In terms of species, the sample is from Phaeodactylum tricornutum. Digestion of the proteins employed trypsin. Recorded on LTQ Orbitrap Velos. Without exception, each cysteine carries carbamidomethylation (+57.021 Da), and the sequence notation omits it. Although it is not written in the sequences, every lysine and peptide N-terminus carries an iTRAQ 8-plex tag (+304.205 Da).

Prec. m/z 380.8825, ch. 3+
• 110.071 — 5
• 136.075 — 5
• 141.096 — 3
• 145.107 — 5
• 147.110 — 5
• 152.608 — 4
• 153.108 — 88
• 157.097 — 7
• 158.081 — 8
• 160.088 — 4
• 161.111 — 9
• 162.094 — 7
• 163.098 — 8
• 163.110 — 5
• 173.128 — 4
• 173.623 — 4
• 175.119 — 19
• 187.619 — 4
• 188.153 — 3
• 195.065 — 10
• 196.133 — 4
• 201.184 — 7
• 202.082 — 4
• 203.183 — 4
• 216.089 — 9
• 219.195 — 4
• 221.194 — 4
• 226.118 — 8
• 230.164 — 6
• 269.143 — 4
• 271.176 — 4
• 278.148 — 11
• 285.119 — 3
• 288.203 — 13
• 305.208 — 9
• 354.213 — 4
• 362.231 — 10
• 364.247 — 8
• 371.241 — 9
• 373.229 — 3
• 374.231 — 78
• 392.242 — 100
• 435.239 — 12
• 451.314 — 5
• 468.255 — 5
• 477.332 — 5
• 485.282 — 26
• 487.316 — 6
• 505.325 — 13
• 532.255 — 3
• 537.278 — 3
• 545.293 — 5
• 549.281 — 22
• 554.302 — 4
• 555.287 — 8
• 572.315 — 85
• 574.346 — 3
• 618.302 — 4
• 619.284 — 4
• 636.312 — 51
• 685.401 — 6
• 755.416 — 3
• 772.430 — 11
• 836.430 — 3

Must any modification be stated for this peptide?
Yes. Present: oxidation on M5.

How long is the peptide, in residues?
Residue count: 7.

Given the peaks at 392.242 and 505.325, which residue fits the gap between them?
They sit 113.083 apart, and that matches leucine or isoleucine (L/I) (residue mass 113.084).

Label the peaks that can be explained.
175.119 [y1] | 271.176 [y2-NH3] | 288.203 [y2] | 364.247 [a1] | 371.241 [y3-CH4SO] | 392.242 [b1] | 435.239 [y3] | 477.332 [a2] | 485.282 [y4-CH4SO] | 487.316 [b2-H2O] | 505.325 [b2] | 532.255 [y4-NH3] | 549.281 [y4] | 572.315 [y5-CH4SO] | 574.346 [b3-H2O] | 618.302 [y5-H2O] | 619.284 [y5-NH3] | 636.312 [y5] | 685.401 [y6-CH4SO]

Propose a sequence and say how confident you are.
SISNM(+15.99)LR 0.99